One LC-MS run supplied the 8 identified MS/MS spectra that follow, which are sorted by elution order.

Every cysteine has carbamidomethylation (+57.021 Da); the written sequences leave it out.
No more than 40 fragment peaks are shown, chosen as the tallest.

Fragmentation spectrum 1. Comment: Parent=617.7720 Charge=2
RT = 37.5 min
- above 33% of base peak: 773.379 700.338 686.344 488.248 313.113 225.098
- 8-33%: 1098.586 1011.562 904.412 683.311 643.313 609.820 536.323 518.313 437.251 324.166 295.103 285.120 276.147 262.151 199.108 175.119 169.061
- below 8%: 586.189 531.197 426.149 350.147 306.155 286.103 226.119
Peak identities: {"b2-H2O": 169.06, "y1": 175.12, "internal PT": 199.11, "y2": 262.15, "b4-H2O": 313.11, "y4": 488.25, "y6": 686.34, "y7": 773.38, "y8": 904.41}
Best candidate: EGGSMSPTPESR
Confidence in the match: 99%
Competing matches: n/a
Precursor error: -0.1 ppm; Intensity explained: 56%; Measured neutral mass: 1233.529 Da

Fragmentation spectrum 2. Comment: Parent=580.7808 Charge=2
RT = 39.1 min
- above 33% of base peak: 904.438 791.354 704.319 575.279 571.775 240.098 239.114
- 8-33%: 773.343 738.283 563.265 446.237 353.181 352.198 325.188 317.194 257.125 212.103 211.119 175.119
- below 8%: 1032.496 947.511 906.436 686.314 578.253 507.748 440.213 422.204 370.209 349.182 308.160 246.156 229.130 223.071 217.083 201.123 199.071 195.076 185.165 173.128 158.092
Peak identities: {"y1-NH3": 158.09, "internal LS-CO": 173.13, "y1": 175.12, "internal SE-H2O": 199.07, "internal LS": 201.12, "internal SE": 217.08, "a2": 229.13, "b2-H2O": 239.11, "b2-NH3": 240.10, "y2": 246.16, "b2": 257.13, "y3": 317.19, "b3-H2O": 352.20, "b3-NH3": 353.18, "b3": 370.21, "b4-NH3": 440.21, "y4": 446.24, "y9-H2O^2": 507.75, "prec-H2O^2": 571.78, "y5": 575.28, "y6-H2O": 686.31, "y6": 704.32, "y7-H2O": 773.34, "y7": 791.35, "y8": 904.44, "y9": 1032.50}
Best candidate: QQLSEEEAAR
Confidence in the match: 99%
Competing matches: n/a
Precursor error: +0.1 ppm; Intensity explained: 83%; Measured neutral mass: 1159.547 Da

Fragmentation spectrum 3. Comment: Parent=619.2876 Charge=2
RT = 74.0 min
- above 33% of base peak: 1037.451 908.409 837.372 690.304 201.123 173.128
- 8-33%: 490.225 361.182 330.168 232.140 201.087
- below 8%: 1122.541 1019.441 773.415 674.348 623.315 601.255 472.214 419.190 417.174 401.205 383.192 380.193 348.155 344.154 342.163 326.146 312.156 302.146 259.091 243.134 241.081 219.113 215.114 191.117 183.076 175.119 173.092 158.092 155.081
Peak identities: {"y1-NH3": 158.09, "internal EA-CO": 173.09, "a2": 173.13, "y1": 175.12, "internal EA-H2O": 183.08, "internal AF-CO": 191.12, "internal EA": 201.09, "b2": 201.12, "y2-NH3": 215.11, "internal AF": 219.11, "y2": 232.14, "internal EE-H2O": 241.08, "internal IE": 243.13, "internal EE": 259.09, "b3-H2O": 312.16, "b3": 330.17, "y3-NH3": 344.15, "internal EAF": 348.16, "y3": 361.18, "b4-H2O": 383.19, "b4": 401.21, "y7^2": 419.19, "y4-H2O": 472.21, "y4": 490.23, "y5-H2O": 601.26, "y6": 690.30, "y7": 837.37, "y8": 908.41, "y9-H2O": 1019.44, "y9": 1037.45}
Best candidate: SIEAFAEEEGR
Confidence in the match: 99%
Competing matches: n/a
Precursor error: -1.3 ppm; Intensity explained: 96%; Measured neutral mass: 1236.561 Da
Likely co-fragmented peptide: DKLEHLGYEVGDNQLK/3 at m/z 619.98, with b5 623.32, y6 674.35, y7 773.42, y10 1122.54

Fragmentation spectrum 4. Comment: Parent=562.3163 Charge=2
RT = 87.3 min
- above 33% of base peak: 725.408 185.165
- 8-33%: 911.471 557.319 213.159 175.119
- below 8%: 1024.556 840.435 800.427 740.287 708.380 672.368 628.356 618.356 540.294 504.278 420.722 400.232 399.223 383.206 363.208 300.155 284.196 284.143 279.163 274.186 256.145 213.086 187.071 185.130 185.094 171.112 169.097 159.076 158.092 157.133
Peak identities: {"internal LA-CO": 157.13, "y1-NH3": 158.09, "internal AD-CO": 159.08, "internal PA": 169.10, "y1": 175.12, "internal DP-CO": 185.09, "internal LA": 185.13, "a2": 185.17, "internal AD": 187.07, "internal DP": 213.09, "b2": 213.16, "y2": 274.19, "b3": 284.20, "internal LAD": 300.16, "y6^2": 363.21, "internal PWV": 383.21, "b4": 399.22, "y7^2": 420.72, "y4-NH3": 540.29, "y4": 557.32, "y5": 628.36, "y6-NH3": 708.38, "y6": 725.41, "y7": 840.44, "y8": 911.47, "y9": 1024.56}
Best candidate: VLADPAPWVR
Confidence in the match: 99%
Competing matches: n/a
Precursor error: -0.5 ppm; Intensity explained: 94%; Measured neutral mass: 1122.618 Da

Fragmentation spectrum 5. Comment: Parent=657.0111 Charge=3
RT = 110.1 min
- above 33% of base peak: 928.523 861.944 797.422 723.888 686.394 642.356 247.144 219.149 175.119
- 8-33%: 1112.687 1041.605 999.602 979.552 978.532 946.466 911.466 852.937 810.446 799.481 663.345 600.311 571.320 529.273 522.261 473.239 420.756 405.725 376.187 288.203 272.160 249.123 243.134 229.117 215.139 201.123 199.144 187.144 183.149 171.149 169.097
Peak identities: {"y1": 175.12, "internal VE-CO": 201.12, "a2": 219.15, "internal VE": 229.12, "b2": 247.14, "b3": 376.19, "y7^2": 420.76, "y5": 571.32, "y12^2": 642.36, "y13^2": 723.89, "y14^2": 797.42, "y15-H2O^2": 852.94, "y15^2": 861.94}
Best candidate: FVEFYGTGLDRLPLADR
Confidence in the match: 99%
Competing matches: n/a
Precursor error: +0.5 ppm; Intensity explained: 52%; Measured neutral mass: 1968.011 Da
Likely co-fragmented peptide: TGLIELGQALAAR/2 at m/z 656.88, with b3 272.16, y7 686.39, y8 799.48, y9 928.52, y10 1041.61

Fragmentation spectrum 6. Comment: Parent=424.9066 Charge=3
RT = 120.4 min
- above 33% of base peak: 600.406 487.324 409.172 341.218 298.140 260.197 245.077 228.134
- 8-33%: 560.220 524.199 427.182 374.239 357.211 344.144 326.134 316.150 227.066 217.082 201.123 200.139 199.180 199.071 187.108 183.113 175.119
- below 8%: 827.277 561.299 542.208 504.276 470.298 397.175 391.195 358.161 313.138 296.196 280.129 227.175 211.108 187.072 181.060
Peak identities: {"internal VT-H2O": 183.11, "internal II-CO": 199.18, "internal LN-CO": 200.14, "internal VT": 201.12, "a2": 217.08, "b2-H2O": 227.07, "internal II": 227.18, "internal LN": 228.13, "b2": 245.08, "y2": 260.20, "a3": 316.15, "b3-H2O": 326.13, "internal ILN": 341.22, "b3": 344.14, "y3-NH3": 357.21, "y3": 374.24, "b4-H2O": 427.18, "y4-NH3": 470.30, "y4": 487.32, "b5-H2O": 542.21, "b5": 560.22, "y5": 600.41}
Best candidate: EDVTDIILNLK
Confidence in the match: 99%
Competing matches: n/a
Precursor error: +0.5 ppm; Intensity explained: 73%; Measured neutral mass: 1271.698 Da

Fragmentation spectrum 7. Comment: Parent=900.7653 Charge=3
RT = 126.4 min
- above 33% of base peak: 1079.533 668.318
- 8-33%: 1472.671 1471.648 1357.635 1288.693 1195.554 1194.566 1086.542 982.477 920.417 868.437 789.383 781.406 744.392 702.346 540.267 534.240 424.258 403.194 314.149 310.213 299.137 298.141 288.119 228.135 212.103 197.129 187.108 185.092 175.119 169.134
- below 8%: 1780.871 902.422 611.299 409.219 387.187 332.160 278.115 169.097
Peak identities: {"b2-H2O": 169.10, "internal PV-CO": 169.13, "y1": 175.12, "internal PS": 185.09, "b2": 187.11, "internal PV": 197.13, "internal PN": 212.10, "internal LN": 228.14, "internal NY": 278.12, "internal SEA": 288.12, "b3-H2O": 298.14, "internal PNS": 299.14, "internal PVL": 310.21, "internal PSF-H2O": 314.15, "internal PSF": 332.16, "b4": 387.19, "y3": 409.22, "internal PVLN": 424.26, "internal PSFAM": 534.24, "y4": 540.27, "y5": 611.30, "y6": 668.32, "internal PVLNYD": 702.35, "y7": 781.41, "b8": 789.38, "y8": 868.44, "b9-H2O": 902.42, "b9": 920.42, "y9": 982.48, "y10": 1079.53, "y11": 1194.57, "y12": 1357.64, "y13": 1471.65, "y16": 1780.87}
Best candidate: VSEAPSFAMPVLNYDPNSLGAMAYR
Confidence in the match: 99%
Competing matches: n/a
Precursor error: +0.6 ppm; Intensity explained: 85%; Measured neutral mass: 2699.274 Da

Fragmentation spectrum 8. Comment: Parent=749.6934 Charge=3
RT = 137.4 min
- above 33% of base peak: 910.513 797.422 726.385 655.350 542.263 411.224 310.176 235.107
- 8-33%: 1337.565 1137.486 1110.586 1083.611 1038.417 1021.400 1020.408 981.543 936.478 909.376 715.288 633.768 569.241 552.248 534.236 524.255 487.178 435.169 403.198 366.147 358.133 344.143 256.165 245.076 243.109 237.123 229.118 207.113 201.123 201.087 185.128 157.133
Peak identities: {"internal AL-CO": 157.13, "internal AL": 185.13, "internal EA": 201.09, "internal EV-CO": 201.12, "a2": 207.11, "internal EV": 229.12, "b2": 235.11, "internal NQ": 243.11, "internal DE": 245.08, "internal ALA": 256.17, "y2": 310.18, "internal DEV": 344.14, "internal NQD": 358.13, "b3": 366.15, "y3": 411.22, "b4-H2O": 435.17, "internal NQDE": 487.18, "y4-H2O": 524.26, "b5-H2O": 534.24, "y4": 542.26, "b5": 552.25, "y5": 655.35, "y6": 726.39, "y7": 797.42, "b8": 909.38, "y8": 910.51, "y9": 981.54, "b9-H2O": 1020.41, "b9-NH3": 1021.40, "b9": 1038.42, "y10": 1110.59, "b10": 1137.49, "b12": 1337.57}
Best candidate: YAMSVNQDEVEALAALMTYK
Confidence in the match: 99%
Competing matches: n/a
Precursor error: -0.7 ppm; Intensity explained: 90%; Measured neutral mass: 2246.058 Da

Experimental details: Species in the dataset: Alteromonas macleodii and Ruegeria pomeroyi DSS-3. Conditions of this sample: strain: DSS-3; material: cells; medium: acetate. The digest was prepared with trypsin. Mass spectrometer used: Orbitrap Fusion.